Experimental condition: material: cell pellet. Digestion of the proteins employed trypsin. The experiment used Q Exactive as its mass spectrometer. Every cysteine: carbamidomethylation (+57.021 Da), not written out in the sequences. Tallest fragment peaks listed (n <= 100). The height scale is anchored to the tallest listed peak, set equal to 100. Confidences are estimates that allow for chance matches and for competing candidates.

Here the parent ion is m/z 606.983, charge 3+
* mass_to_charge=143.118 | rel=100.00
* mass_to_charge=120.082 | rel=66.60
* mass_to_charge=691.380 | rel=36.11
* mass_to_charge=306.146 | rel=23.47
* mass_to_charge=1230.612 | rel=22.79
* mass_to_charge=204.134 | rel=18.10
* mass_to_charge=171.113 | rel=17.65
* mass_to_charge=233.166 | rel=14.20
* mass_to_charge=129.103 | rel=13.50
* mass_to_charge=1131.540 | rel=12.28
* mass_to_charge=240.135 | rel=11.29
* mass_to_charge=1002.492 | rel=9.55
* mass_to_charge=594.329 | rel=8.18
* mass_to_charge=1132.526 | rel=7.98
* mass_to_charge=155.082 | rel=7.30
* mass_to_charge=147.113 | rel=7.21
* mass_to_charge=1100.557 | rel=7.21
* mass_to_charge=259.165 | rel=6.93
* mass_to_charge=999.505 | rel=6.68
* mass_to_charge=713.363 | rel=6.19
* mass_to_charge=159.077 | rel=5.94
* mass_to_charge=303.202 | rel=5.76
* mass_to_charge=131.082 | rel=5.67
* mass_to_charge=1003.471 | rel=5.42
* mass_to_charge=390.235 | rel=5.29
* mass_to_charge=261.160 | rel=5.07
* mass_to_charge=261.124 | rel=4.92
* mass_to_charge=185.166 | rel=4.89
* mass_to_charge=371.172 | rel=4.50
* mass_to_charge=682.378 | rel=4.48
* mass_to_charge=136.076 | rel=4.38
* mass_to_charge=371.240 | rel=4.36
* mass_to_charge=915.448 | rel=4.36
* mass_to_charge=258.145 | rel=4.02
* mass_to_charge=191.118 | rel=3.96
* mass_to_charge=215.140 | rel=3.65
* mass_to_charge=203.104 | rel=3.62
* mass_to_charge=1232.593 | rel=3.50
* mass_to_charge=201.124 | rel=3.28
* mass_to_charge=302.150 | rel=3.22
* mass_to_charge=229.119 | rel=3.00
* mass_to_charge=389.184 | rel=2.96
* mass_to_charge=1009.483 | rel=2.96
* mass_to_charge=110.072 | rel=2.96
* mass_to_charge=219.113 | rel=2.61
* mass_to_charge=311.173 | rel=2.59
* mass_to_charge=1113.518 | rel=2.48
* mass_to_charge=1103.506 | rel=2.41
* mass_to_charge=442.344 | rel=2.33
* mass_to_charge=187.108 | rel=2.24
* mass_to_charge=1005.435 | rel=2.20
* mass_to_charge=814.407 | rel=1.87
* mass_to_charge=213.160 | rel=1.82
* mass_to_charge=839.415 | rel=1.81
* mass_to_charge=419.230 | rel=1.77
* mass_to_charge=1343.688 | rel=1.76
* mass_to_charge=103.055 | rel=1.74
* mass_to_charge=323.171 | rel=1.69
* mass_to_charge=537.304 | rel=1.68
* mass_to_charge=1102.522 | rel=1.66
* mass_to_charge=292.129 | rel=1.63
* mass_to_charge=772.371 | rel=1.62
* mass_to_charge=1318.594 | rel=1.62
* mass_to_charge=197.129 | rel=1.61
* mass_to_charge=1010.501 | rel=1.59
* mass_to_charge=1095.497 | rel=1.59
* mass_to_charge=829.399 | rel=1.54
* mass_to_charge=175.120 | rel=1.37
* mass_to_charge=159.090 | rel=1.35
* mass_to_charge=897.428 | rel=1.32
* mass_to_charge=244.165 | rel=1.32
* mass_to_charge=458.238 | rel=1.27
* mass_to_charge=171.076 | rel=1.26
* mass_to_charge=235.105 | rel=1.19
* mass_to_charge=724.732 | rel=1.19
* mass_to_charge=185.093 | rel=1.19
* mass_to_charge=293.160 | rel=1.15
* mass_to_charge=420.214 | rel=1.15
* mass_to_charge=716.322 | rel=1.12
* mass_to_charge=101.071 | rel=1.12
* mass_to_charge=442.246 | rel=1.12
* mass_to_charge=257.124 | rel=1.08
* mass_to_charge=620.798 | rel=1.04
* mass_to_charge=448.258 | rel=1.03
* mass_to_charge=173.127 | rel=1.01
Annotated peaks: no ion series assigned
Putative peptide: unidentified
Measured neutral mass: 1817.927 Da